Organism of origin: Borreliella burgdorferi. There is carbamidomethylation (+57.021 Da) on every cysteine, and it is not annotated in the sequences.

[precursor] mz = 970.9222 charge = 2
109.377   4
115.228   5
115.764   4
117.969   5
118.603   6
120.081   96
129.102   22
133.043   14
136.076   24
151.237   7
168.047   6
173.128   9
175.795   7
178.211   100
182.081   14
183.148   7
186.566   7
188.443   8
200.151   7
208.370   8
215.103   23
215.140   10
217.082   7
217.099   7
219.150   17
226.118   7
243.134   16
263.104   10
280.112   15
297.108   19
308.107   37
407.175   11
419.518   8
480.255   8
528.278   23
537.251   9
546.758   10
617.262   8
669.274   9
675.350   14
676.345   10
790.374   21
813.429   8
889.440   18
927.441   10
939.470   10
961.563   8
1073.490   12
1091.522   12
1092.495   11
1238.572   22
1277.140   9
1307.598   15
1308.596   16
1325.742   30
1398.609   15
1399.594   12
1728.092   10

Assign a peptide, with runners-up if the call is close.
NDKGLFDVDSFCFVDY
Assignment confidence: 0.99

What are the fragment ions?
120.081 = immonium F, 136.076 = immonium Y, 528.278 = b5, 1238.572 = b11, 790.374 = b7, 297.108 = y2, 889.440 = b8, 1398.609 = b12, 182.081 = y1, 133.043 = immonium C(cam), 675.350 = b6, 1399.594 = b12 13C, 1073.490 = b10-H2O, 407.175 = int. CFV, 676.345 = b6 13C, 537.251 = b10-H2O++

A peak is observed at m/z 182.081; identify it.
The m/z 182.081 peak is y1, meaning the last residue (Y), charge 1+.

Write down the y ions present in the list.
y1 and y2.

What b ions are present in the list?
b5, b6, b7, b8, b11 and b12.